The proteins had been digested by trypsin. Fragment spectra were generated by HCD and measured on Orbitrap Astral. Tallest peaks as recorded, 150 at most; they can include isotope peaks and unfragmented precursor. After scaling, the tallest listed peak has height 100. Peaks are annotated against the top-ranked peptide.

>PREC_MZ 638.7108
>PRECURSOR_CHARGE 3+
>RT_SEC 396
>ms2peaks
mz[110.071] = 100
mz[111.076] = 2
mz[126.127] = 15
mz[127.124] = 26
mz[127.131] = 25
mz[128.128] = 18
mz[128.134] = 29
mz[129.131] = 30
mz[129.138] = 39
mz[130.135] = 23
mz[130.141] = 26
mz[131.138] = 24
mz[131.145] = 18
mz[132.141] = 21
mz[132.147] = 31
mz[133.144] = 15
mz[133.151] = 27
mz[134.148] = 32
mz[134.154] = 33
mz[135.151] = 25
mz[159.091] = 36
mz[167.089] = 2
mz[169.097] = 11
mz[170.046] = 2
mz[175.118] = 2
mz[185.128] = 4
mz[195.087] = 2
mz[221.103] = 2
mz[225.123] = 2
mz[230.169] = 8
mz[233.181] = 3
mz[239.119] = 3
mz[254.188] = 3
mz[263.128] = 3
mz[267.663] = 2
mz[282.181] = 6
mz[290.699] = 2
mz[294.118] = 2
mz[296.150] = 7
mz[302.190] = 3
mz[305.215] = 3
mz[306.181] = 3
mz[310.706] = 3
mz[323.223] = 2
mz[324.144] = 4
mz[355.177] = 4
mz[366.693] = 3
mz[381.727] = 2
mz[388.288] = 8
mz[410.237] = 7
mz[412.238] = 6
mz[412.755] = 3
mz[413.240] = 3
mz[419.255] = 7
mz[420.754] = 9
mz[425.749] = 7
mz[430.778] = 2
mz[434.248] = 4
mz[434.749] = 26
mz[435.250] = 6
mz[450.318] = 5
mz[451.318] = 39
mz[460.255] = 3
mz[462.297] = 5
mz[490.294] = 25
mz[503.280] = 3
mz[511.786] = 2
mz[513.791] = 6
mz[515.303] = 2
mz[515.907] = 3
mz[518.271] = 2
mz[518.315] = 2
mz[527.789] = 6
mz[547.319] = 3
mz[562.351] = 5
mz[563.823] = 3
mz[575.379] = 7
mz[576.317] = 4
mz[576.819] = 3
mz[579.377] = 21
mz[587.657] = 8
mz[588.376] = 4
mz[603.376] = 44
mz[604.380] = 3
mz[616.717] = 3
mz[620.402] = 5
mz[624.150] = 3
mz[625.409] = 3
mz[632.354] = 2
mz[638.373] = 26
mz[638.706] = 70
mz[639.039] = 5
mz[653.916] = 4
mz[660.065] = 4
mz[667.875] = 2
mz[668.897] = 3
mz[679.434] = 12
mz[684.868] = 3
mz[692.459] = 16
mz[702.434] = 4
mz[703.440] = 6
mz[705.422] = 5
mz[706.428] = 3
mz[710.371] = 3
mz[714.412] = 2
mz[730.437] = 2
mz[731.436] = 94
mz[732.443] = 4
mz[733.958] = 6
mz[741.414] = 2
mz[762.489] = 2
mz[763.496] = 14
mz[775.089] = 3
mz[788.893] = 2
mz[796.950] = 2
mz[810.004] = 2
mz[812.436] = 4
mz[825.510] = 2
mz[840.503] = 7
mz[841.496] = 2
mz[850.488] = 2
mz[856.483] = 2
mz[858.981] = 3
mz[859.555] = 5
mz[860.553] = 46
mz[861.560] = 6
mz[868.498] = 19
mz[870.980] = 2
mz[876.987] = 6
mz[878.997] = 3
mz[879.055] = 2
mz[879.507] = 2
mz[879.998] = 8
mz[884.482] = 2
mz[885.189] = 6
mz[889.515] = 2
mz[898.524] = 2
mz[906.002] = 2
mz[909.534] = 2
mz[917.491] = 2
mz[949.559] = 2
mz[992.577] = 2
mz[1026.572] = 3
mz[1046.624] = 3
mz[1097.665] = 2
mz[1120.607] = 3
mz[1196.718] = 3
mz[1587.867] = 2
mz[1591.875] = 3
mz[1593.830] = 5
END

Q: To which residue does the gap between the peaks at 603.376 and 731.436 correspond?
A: That is a gap of 128.060, so it matches glutamine (Q) (residue mass 128.059).

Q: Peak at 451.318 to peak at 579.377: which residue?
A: A gap of 128.059 fits glutamine (Q), residue mass 128.059.

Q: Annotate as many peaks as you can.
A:
- 110.071: H immonium
- 111.076: H immonium isotope
- 126.127: reporter ion
- 127.124: reporter ion
- 127.131: reporter ion
- 128.128: reporter ion
- 128.134: reporter ion
- 129.131: reporter ion
- 129.138: reporter ion
- 130.135: reporter ion
- 130.141: reporter ion
- 131.138: reporter ion
- 131.145: reporter ion
- 132.141: reporter ion
- 132.147: reporter ion
- 133.144: reporter ion
- 133.151: reporter ion
- 134.148: reporter ion
- 134.154: reporter ion
- 135.151: reporter ion
- 159.091: W immonium
- 169.097: int. PA
- 185.128: int. AL
- 282.181: int. PAL
- 296.150: int. HW-CO
- 305.215: whole tag
- 324.144: int. HW
- 355.177: int. WPA
- 410.237: int. PALQ
- 419.255: b1+
- 425.749: b5-H2O++
- 430.778: y5++
- 434.749: b5++
- 435.250: b5++ isotope
- 451.318: y1+
- 462.297: a2+
- 490.294: b2+
- 515.303: y6-NH3++
- 527.789: b6++
- 562.351: y2-NH3+
- 575.379: a3+
- 576.317: b7++
- 576.819: b7++ isotope
- 579.377: y2+
- 603.376: b3+
- 604.380: b3+ isotope
- 638.706: p+++
- 639.039: p+++ isotope
- 692.459: y3+
- 703.440: a4+
- 714.412: b4-NH3+
- 731.436: b4+
- 732.443: b4+ isotope
- 763.496: y4+
- 840.503: a5+
- 850.488: b5-H2O+
- 860.553: y5+
- 861.560: y5+ isotope
- 868.498: b5+
- 1046.624: y6+

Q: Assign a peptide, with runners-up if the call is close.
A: (tmtpro)-NALQHWPALQK(tmtpro) [99%]

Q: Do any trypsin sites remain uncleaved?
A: Count: 0.

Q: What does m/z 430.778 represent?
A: m/z 430.778 is assigned as y5++, that is, the last 5 residues (PALQK), charge 2+.